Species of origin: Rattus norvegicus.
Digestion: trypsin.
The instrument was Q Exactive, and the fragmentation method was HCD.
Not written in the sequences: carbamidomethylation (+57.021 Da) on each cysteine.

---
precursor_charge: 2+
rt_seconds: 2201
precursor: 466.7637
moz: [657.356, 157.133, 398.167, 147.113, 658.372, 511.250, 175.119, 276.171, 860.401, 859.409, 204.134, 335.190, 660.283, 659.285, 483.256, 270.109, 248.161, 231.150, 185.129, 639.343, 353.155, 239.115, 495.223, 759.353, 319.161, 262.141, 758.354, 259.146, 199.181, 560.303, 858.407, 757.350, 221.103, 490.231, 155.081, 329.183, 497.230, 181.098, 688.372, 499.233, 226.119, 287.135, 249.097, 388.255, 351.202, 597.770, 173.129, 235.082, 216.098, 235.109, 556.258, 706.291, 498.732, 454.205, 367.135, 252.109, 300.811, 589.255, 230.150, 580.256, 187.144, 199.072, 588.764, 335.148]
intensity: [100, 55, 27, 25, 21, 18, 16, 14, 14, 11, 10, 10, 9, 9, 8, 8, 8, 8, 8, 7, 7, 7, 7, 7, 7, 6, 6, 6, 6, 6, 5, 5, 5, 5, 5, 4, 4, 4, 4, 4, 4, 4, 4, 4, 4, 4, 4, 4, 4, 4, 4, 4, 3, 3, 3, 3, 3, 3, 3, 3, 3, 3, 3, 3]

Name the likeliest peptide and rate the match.
FKPGDQIK (confidence 85%)

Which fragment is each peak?
y1 (147.11) | y3 (388.26) | y5 (560.30) | y6 (657.36) | y6++ (329.18) | b2 (276.17) | y6-H2O (639.34) | b2-NH3 (259.15) | internal PGD (270.11) | internal PGDQ (398.17) | internal PGDQI (511.25)
Probable co-eluting peptide: ALTNHTVYCSTK, charge 3, m/z 465.56; its peaks: b2 (185.13) | y2 (248.16) | y3 (335.19) | y4 (495.22) | y6 (757.35) | y7 (858.41)